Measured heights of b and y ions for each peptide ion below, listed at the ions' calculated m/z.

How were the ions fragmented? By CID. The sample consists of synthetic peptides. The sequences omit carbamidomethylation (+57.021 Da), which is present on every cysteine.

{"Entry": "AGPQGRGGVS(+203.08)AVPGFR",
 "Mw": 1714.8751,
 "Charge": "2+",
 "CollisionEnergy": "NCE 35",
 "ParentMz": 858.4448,
 "moz": [322.187, 354.177, 379.209, 411.199, 476.262, 518.277, 567.300, 575.330, 624.321, 646.367, 653.349, 669.344, 681.343, 745.889, 771.389, 780.411, 794.416, 822.926, 936.479, 1035.547, 1070.522, 1092.568, 1141.560, 1149.590, 1240.628, 1362.712, 1394.702, 1541.771],
 "intensity": [20, 40, 20, 20, 999, 10, 280, 150, 40, 130, 70, 10, 80, 50, 20, 90, 120, 70, 90, 30, 40, 80, 110, 719, 719, 10, 40, 340],
 "annotation": ["y2", "b4", "y3", "b5", "y4", "y8(2+)", "b6", "y5", "b7", "y6", "y11(2+)", "b13(2+)", "b8", "y13(2+)", "b15(2+)", "b9", "y14(2+)", "y15(2+)", "y7", "y8", "b10", "y9", "b11", "y10", "b12", "y12", "b14", "b15"]}

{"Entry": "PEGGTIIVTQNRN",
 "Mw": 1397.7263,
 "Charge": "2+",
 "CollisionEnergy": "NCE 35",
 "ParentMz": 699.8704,
 "moz": [227.103, 284.124, 289.162, 341.146, 366.193, 403.205, 422.735, 442.193, 529.801, 531.263, 555.277, 558.312, 586.823, 632.311, 633.844, 651.344, 668.361, 731.379, 767.430, 844.464, 868.477, 957.548, 996.536, 1058.595, 1110.579, 1115.617, 1172.638, 1301.681],
 "intensity": [90, 70, 40, 90, 10, 110, 20, 130, 30, 190, 300, 20, 80, 869, 579, 130, 350, 849, 240, 999, 90, 330, 50, 90, 10, 50, 380, 40],
 "annotation": ["b2", "b3", "y2", "b4", "y6(2+)", "y3", "y7(2+)", "b5", "y9(2+)", "y4", "b6", "y10(2+)", "y11(2+)", "y5", "b12(2+)", "y12(2+)", "b7", "y6", "b8", "y7", "b9", "y8", "b10", "y9", "b11", "y10", "y11", "y12"]}

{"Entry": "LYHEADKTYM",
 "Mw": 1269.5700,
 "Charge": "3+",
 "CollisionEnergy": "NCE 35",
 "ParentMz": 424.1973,
 "moz": [150.058, 272.132, 277.155, 307.650, 313.122, 329.149, 365.164, 414.169, 479.735, 497.719, 542.264, 543.256, 561.267, 579.250, 657.291, 728.328, 729.320, 857.371],
 "intensity": [90, 20, 40, 20, 20, 10, 50, 100, 50, 130, 20, 40, 320, 999, 40, 20, 30, 30],
 "annotation": ["y1", "b4(2+)", "b2", "b5(2+)", "y2", "y5(2+)", "b6(2+)", "y3", "b8(2+)", "y8(2+)", "y4", "b4", "b9(2+)", "y9(2+)", "y5", "y6", "b6", "y7"]}

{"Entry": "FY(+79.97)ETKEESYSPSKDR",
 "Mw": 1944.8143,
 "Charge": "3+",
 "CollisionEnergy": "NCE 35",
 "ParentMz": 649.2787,
 "moz": [290.146, 301.666, 345.182, 391.105, 418.241, 426.714, 439.670, 470.230, 504.192, 505.273, 520.148, 534.751, 547.708, 599.273, 602.326, 621.196, 629.239, 663.320, 672.755, 689.358, 713.844, 721.282, 749.291, 764.798, 778.365, 828.845, 852.421, 878.333, 886.359, 899.880, 939.453, 1007.376, 1068.496, 1094.408, 1197.538, 1257.471, 1344.503],
 "intensity": [10, 230, 170, 260, 60, 70, 30, 220, 50, 150, 190, 120, 90, 160, 999, 210, 40, 140, 60, 440, 260, 20, 60, 20, 400, 30, 140, 70, 470, 180, 140, 170, 40, 50, 20, 50, 40],
 "annotation": ["y2", "y5(2+)", "y6(2+)", "b2", "y3", "y7(2+)", "b6(2+)", "y8(2+)", "b7(2+)", "y4", "b3", "y9(2+)", "b8(2+)", "y10(2+)", "y5", "b4", "b9(2+)", "y11(2+)", "b10(2+)", "y6", "y12(2+)", "b11(2+)", "b5", "b12(2+)", "y13(2+)", "b13(2+)", "y7", "b6", "b14(2+)", "y14(2+)", "y8", "b7", "y9", "b8", "y10", "b9", "b10"]}

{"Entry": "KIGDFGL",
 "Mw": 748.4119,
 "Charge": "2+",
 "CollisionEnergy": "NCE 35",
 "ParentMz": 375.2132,
 "moz": [132.102, 189.123, 242.186, 299.208, 309.666, 336.192, 414.235, 451.219, 508.240, 561.303, 618.325, 621.324],
 "intensity": [210, 210, 320, 60, 60, 180, 210, 60, 500, 370, 999, 10],
 "annotation": ["y1", "y2", "b2", "b3", "b6(2+)", "y3", "b4", "y4", "y5", "b5", "b6", "y6"]}